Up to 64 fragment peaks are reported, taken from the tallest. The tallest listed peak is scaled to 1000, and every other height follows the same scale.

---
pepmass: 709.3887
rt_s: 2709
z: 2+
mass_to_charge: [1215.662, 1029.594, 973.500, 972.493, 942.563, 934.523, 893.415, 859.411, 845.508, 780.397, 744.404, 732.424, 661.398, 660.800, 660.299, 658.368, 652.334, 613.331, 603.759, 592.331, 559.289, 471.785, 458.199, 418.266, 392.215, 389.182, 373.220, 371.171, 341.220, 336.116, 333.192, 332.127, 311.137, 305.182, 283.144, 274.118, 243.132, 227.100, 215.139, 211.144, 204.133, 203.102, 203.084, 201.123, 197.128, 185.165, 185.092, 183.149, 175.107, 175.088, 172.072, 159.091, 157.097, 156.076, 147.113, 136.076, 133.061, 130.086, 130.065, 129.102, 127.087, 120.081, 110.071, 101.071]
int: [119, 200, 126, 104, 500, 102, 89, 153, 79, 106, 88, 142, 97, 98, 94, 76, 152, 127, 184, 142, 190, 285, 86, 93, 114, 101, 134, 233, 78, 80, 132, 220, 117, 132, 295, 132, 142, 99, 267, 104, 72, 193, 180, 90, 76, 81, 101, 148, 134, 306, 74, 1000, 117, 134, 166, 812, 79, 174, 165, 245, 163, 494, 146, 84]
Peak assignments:
147.113 y1+
204.133 y2+
305.182 y3+
418.266 y4+
732.424 y8+
845.508 y9+
942.563 y10+
471.785 y10++
1029.594 y11+
203.102 b2+
389.182 b3+
129.102 y1-H2O+
130.086 y1-NH3+
185.092 b2-H2O+
371.171 b3-H2O+
458.199 b4-H2O+
175.107 a2+
159.091 Imm-W
Sequences that fit:
  TTWSPLASGVLTGK | confident
Elemental formula: C64H104N16O20 | Bond coverage: 9 of 13 | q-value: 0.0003 | From protein: Probable voltage-gated potassium channel subunit beta (KAB1, O23016) | Protein positions: 205-218 | Neutral mass: 1416.763 Da | Specificity: one end was not made by the enzyme | Residues the ladder does not order: A7-V10

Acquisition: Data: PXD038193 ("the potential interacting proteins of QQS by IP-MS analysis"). Organism: Arabidopsis thaliana. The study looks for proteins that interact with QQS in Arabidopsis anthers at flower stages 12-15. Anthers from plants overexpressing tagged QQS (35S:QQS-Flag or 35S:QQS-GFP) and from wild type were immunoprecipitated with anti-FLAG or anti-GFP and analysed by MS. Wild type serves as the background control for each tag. Sample details: material: anthers; time: flower stage 12-15; genotype: wild type; extract: anti-FLAG immunoprecipitation. Cleaved with trypsin. Fragmentation by HCD; spectra measured on LTQ.